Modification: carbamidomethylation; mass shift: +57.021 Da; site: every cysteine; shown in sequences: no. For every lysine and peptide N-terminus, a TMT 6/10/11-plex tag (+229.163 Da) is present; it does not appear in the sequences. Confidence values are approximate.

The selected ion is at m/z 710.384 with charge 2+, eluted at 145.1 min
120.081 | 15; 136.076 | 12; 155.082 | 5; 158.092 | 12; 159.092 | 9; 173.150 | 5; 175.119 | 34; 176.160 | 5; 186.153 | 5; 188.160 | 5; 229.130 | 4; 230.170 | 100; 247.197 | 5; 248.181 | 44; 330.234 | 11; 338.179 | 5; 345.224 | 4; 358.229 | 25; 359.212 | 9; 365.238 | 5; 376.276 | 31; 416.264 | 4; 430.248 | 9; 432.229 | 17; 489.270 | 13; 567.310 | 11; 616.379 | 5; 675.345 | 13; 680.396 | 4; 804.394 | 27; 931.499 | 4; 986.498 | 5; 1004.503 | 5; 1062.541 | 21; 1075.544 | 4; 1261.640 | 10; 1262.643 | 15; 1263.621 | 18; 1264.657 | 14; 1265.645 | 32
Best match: QMWELSAVAR
Reliability: near certain, 99%
Modified residues: only the fixed ones; Calculated monoisotopic mass: 1418.7543 Da; Intensity explained: 52%; Bond coverage: 7 of 9; Protein's organism: Homo sapiens; Cleavage: one end was not made by the enzyme
Fragment annotation: 175.119 (y1) | 345.224 (y3) | 416.264 (y4) | 616.379 (y6) | 931.499 (y8) | 1062.541 (y9) | 358.229 (b1) | 489.270 (b2) | 675.345 (b3) | 804.394 (b4) | 1004.503 (b6) | 1075.544 (b7) | 158.092 (y1-NH3) | 229.130 (y2-NH3) | 986.498 (b6-H2O) | 330.234 (a1) | 159.092 (immonium W) | 230.170 (tag ion)

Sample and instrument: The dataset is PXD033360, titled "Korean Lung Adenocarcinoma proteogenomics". Sample from Homo sapiens. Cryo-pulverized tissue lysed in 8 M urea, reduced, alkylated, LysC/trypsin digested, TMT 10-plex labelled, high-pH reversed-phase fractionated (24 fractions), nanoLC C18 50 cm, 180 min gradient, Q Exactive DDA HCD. Recorded for this sample: material: lung tissue; clinical group: never-smoker lung adenocarcinoma without EGFR or ALK alteration; extract: tryptic peptides, high-pH reversed-phase fraction, global proteome; fraction: 6. Proteins were subjected to digestion with trypsin. Run on Q Exactive, fragmented with HCD.